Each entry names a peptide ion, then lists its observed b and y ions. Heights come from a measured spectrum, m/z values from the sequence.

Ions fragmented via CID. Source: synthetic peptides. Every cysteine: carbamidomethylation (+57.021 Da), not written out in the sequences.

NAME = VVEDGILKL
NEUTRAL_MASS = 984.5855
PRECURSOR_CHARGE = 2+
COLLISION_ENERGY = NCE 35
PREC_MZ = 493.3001
   mass/charge     Relative %     Annotation
--------------------------------------------
      199.1441             27             b2
      260.1969             14             y2
      328.1867              5             b3
      373.2809              8             y3
      394.2316              1         y7(2+)
      427.7527             44         b8(2+)
      443.2137              6             b4
      443.7658              1         y8(2+)
      486.3650              2             y4
      543.3865              6             y5
      613.3192             12             b6
      658.4134             14             y6
      726.4033             50             b7
      787.4560            100             y7
      854.4982             33             b8
      886.5244              5             y8

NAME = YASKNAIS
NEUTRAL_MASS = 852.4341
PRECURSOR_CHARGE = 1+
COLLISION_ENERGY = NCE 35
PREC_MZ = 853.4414
   mass/charge     Relative %     Annotation
--------------------------------------------
      450.2347              2             b4
      532.3090              3             y5
      564.2776              6             b5
      619.3409             11             y6
      635.3148             16             b6
      748.3988            100             b7

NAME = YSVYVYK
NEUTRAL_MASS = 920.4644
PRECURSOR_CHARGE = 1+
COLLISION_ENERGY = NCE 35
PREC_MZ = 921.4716
   mass/charge     Relative %     Annotation
--------------------------------------------
      310.1761             53             y2
      350.1711             57             b3
      409.2445             79             y3
      513.2344             60             b4
      572.3079            100             y4
      612.3028             64             b5
      671.3763             47             y5
      758.4083             19             y6
      775.3661             42             b6

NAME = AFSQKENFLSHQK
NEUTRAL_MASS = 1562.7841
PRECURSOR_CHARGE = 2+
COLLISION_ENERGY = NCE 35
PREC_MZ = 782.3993
   mass/charge     Relative %     Annotation
--------------------------------------------
      275.1714              9             y2
      412.2303             23             y3
      434.2034              9             b4
      499.2623             50             y4
      501.7538              5         y8(2+)
      562.2984              9             b5
      565.8013             18         y9(2+)
      612.3464             32             y5
      629.8306             14        y10(2+)
      645.3173              9        b11(2+)
      673.3466            100        y11(2+)
      691.3409             27             b6
      709.3466             77        b12(2+)
      746.8808             36        y12(2+)
      759.4148             41             y6
      805.3839              9             b7
      873.4577             41             y7
      952.4523             14             b8
     1002.5003             73             y8
     1065.5364             36             b9
     1130.5953             36             y9
     1152.5684             18            b10
     1289.6273             41            b11
     1345.6859              9            y11
     1417.6859             14            b12

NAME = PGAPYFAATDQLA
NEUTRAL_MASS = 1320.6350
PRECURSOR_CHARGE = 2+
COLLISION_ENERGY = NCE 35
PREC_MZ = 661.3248
   mass/charge     Relative %     Annotation
--------------------------------------------
      203.1390              4             y2
      226.1186              6             b3
      331.1976              2             y3
      446.2245             15             y4
      486.2347             72             b5
      547.2722             64             y5
      618.3093             64             y6
      633.3031             87             b6
      689.3464             34             y7
      704.3402             72             b7
      775.3774            100             b8
      836.4149             64             y8
      876.4250             32             b9
      991.4520              6            b10
     1096.5310             15            y10
     1119.5105             40            b11

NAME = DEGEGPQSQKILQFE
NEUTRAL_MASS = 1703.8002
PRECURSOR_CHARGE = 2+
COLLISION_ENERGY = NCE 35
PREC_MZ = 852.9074
   mass/charge     Relative %     Annotation
--------------------------------------------
      295.1288             24             y2
      302.0983              1             b3
      423.1874             14             y3
      431.1409              5             b4
      488.1623              2             b5
      536.2715             12             y4
      585.2151              4             b6
      609.3299              6        y10(2+)
      637.8406              7        y11(2+)
      641.8173              8        b12(2+)
      649.3555              8             y5
      702.3619              3        y12(2+)
      705.8466             36        b13(2+)
      713.2737             12             b7
      730.8726             32        y13(2+)
      777.4505             22             y6
      779.3808            100        b14(2+)
      795.3939              7        y14(2+)
      800.3057              5             b8
      905.5091              6             y7
      928.3643             14             b9
      992.5411             19             y8
     1056.4592              9            b10
     1169.5433             41            b11
     1217.6525              7            y10
     1274.6740             15            y11
     1282.6273             59            b12
     1410.6859             45            b13

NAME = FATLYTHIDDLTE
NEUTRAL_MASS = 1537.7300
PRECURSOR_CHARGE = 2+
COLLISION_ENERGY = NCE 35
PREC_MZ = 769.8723
   mass/charge     Relative %     Annotation
--------------------------------------------
      249.1081             17             y2
      320.1605              3             b3
      362.1922              3             y3
      433.2445              2             b4
      477.2191              3             y4
      589.2798              6        b10(2+)
      592.2460              3             y5
      596.3079              5             b5
      610.2957              3        y10(2+)
      645.8219             18        b11(2+)
      660.8195              7        y11(2+)
      696.3381            100        y12(2+)
      705.3301              5             y6
      834.4145              4             b7
      842.3890              4             y7
      943.4367             12             y8
      947.4985              8             b8
     1062.5255             13             b9
     1106.5000             14             y9
     1177.5524             16            b10
     1219.5841              4            y10
     1290.6365             75            b11
     1320.6318              5            y11
     1391.6842             10            b12

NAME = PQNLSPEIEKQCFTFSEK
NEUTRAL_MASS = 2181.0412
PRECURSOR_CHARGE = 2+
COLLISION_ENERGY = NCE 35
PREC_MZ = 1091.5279
   mass/charge     Relative %     Annotation
--------------------------------------------
      340.1616              6             b3
      453.2456              7             b4
      510.2558              7             y4
      540.2776              9             b5
      587.7817              4         y9(2+)
      611.3035              6             y5
      637.3304              1             b6
      708.8450              3        y11(2+)
      712.8456              3        b12(2+)
      758.3719              6             y6
      766.3730              6             b7
      773.3663              3        y12(2+)
      786.3798              3        b13(2+)
      821.8927              9        y13(2+)
      865.4087              9        y14(2+)
      879.4570              7             b8
      910.4378              3        b15(2+)
      918.4026             16             y7
      921.9507              9        y15(2+)
      953.9538              4        b16(2+)
      978.9722             29        y16(2+)
     1008.4996             14             b9
     1018.4751             25        b17(2+)
     1043.0015             13        y17(2+)
     1046.4612             20             y8
     1136.5946              9            b10
     1174.5562             23             y9
     1264.6532              6            b11
     1303.5988             23            y10
     1416.6827             13            y11
     1424.6838              9            b12
     1545.7253              4            y12
     1571.7522             10            b13
     1642.7781            100            y13
     1672.7999              3            b14
     1729.8102             39            y14
     1819.8684             10            b15
     1842.8943              6            y15
     1906.9004              3            b16
     1956.9371              4            y16

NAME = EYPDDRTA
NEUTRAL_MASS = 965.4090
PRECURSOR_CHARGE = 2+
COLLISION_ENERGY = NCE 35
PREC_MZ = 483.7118
   mass/charge     Relative %     Annotation
--------------------------------------------
      293.1132             12             b2
      337.6588            100         y6(2+)
      347.2037              4             y3
      439.1880             16         b7(2+)
      462.2307             10             y4
      577.2576              4             y5
      674.3104             37             y6

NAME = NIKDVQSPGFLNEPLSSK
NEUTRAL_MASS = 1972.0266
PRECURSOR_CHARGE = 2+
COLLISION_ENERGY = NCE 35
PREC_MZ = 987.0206
   mass/charge     Relative %     Annotation
--------------------------------------------
      321.1768              4             y3
      356.2292              2             b3
      434.2609              1             y4
      470.2484              1         b9(2+)
      471.2562             13             b4
      531.3137             31             y5
      570.3246             15             b5
      594.8166              3        y11(2+)
      600.3246              2        b11(2+)
      657.3461              2        b12(2+)
      660.3563              5             y6
      698.3832             16             b6
      721.8674              2        b13(2+)
      751.8961              4        y14(2+)
      770.3937              2        b14(2+)
      774.3992             14             y7
      785.4152             27             b7
      809.4096              2        y15(2+)
      826.9358              2        b15(2+)
      870.4518              4        b16(2+)
      873.4570             41        y16(2+)
      882.4680              3             b8
      887.4833             18             y8
      913.9678              4        b17(2+)
      929.9991              4        y17(2+)
      939.4894              3             b9
     1034.5516              5             y9
     1086.5579              8            b10
     1091.5731              9            y10
     1188.6259            100            y11
     1199.6418              8            b11
     1275.6580             57            y12
     1313.6848              5            b12
     1403.7166             13            y13
     1442.7274             20            b13
     1502.7849             17            y14
     1617.8119             18            y15
     1652.8643              4            b15
     1739.8962              3            b16
     1745.9069              1            y16

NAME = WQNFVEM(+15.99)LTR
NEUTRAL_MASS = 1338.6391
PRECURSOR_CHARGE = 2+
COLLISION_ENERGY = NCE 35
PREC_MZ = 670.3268
   mass/charge     Relative %     Annotation
--------------------------------------------
      276.1666              6             y2
      315.1452             26             b2
      389.2507              6             y3
      429.1881              6             b3
      513.2579              1         y8(2+)
      536.2861             13             y4
      576.2565             11             b4
      577.2872              8         y9(2+)
      665.3287              7             y5
      764.3971             32             y6
      804.3675              4             b6
      911.4655             22             y7
      951.4029              2             b7
     1025.5084            100             y8
     1064.4869              4             b8
     1153.5670              3             y9
     1165.5347              7             b9

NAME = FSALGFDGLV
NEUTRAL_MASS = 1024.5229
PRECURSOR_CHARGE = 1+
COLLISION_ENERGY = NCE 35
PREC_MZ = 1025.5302
   mass/charge     Relative %     Annotation
--------------------------------------------
      419.2289              2             b4
      476.2504              3             b5
      550.2871              2             y5
      607.3086              5             y6
      623.3188              9             b6
      720.3926             33             y7
      738.3457             26             b7
      791.4298             13             y8
      795.3672             14             b8
      878.4618              2             y9
      908.4512            100             b9